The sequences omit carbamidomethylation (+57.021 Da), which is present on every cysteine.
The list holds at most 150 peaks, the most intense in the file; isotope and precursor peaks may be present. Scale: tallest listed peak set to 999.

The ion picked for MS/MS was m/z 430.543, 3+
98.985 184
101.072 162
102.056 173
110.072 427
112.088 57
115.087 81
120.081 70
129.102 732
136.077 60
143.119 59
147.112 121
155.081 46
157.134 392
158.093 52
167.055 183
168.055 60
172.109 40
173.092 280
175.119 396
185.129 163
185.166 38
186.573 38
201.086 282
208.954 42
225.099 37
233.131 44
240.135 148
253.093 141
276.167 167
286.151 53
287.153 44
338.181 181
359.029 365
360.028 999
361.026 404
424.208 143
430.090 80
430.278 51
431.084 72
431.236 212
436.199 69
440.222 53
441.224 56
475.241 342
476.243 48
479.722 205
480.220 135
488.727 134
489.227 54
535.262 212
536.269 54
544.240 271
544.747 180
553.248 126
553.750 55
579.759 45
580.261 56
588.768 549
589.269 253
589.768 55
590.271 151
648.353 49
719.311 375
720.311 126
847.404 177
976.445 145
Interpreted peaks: y1+ (175.119), y2+ (338.181), y3+ (475.241), y5+ (719.311), y6+ (847.404), y6++ (424.208), y7+ (976.445), y7++ (488.727), y8++ (553.248), y9++ (588.768), b2+ (185.129), y1-NH3+ (158.093), y7-H2O++ (479.722), y8-H2O++ (544.240), y9-H2O++ (579.759), y9-NH3++ (580.261), a2+ (157.134), int. AE-CO (173.092), int. AE (201.086), int. N[Deamidated]H-CO (225.099), int. N[Deamidated]H (253.093), immonium E (102.056), immonium H (110.072), immonium R-NH3 (112.088), immonium Y (136.077), y3+ M+1 (476.243), y7-H2O++ M+1 (480.220), y7++ M+1 (489.227), y8-H2O++ M+1 (544.747), y8++ M+1 (553.750), y9++ M+1 (589.269), y9++ M+2 (589.768), y5+ M+1 (720.311)
Top candidate: IAEEKEN[Deamidated]HYR (prob. 0.98)
Elemental formula: C55H84N16O20
Calculated monoisotopic mass: 1288.6048 Da
Bonds covered: 8 of 9
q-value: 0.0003
From protein: Beta-phosphoglucomutase (MXAN_2697, Q1D8V9)
Location: 75-84
Protein's organism: Myxococcus xanthus
Measured neutral mass: 1288.607 Da
Residues whose order the peaks leave open: E6-N7

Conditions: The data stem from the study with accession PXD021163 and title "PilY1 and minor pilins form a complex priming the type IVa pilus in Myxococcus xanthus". The material is from Myxococcus xanthus DK 1622. The sample: strain: DK1622 derivative. Cleavage enzyme: trypsin. The instrument used was Q Exactive.